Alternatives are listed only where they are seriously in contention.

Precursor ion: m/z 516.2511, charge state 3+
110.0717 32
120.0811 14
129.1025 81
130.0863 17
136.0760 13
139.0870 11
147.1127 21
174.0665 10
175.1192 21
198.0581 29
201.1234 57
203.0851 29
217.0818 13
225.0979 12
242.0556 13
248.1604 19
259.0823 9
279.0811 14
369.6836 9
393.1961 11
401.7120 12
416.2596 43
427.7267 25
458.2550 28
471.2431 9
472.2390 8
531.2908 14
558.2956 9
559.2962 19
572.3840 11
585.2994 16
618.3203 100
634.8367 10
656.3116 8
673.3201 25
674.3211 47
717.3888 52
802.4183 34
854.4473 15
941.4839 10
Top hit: M(+15.99)MVDLSHVSDAVAR (0.55); MM(+15.99)VDLSHVSDAVAR (0.45)
The peaks do not settle the modification site.
Species: Homo sapiens
Observed mass: 1545.731 Da
Fragment assignments, taking the likeliest candidate:
  110.0717 imm(H)
  175.1192 y1
  279.0811 b2
  416.2596 y4
  427.7267 y8++
  471.2431 y9++
  531.2908 y5
  585.2994 y11++
  618.3203 y6
  634.8367 y12++
  717.3888 y7
  854.4473 y8
  941.4839 y9

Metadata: Sample source (organism): Homo sapiens. Fragmented by HCD.